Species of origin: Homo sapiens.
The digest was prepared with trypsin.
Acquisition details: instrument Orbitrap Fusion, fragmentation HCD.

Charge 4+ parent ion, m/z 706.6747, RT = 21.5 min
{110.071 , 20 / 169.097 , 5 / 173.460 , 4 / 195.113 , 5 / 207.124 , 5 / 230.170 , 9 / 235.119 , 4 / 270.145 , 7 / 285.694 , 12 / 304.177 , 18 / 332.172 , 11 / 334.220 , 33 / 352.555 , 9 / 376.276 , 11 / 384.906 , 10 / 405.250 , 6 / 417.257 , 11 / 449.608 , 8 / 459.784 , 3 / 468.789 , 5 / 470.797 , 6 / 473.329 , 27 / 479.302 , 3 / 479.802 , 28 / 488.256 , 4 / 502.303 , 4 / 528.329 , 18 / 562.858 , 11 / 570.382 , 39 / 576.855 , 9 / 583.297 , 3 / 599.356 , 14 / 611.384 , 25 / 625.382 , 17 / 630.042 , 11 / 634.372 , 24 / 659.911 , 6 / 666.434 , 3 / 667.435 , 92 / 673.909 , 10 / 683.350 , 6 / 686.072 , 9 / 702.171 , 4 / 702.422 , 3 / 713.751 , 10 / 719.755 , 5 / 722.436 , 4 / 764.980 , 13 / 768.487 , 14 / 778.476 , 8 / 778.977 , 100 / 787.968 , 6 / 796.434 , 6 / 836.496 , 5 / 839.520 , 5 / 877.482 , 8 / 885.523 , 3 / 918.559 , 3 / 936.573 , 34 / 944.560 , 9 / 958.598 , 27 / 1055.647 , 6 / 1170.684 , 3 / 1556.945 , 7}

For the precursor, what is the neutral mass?
That works out to 2822.670 Da: (m/z − 1.00728) × 4.

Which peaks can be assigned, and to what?
y1 376.276, y2 473.329, y3 570.382, y3++ 285.694, y4 667.435, y4++ 334.220, y5 768.487, y6 839.520, y7 936.573, y7++ 468.789, y9 1170.684, y10++ 634.372, y13++ 787.968, y14++ 836.496, b2 488.256, b4 958.598, b4++ 479.802, b5 1055.647, b5++ 528.329, b6++ 576.855, b7++ 625.382, b8++ 673.909, b9++ 722.436, b10 1556.945, b10++ 778.977, b13++ 944.560, b13+++ 630.042, b15+++ 686.072, b16+++ 719.755, y7-H2O 918.559, y7-H2O++ 459.784, b4-H2O++ 470.797, precursor-H2O++++ 702.171, precursor-NH3++++ 702.422, internal PA 169.097, internal PP 195.113, internal PH-CO 207.124, internal PH 235.119, internal PAT 270.145, internal PPH 332.172, internal PPPL 405.250, internal PPPPL 502.303, internal PPPPPL 599.356, imm. H 110.071, cleaved tag 230.170

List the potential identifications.
  [TMT6plex]-EEIK[TMT6plex]PPPPPLPPHPATPPPK[TMT6plex] (prob. 0.99)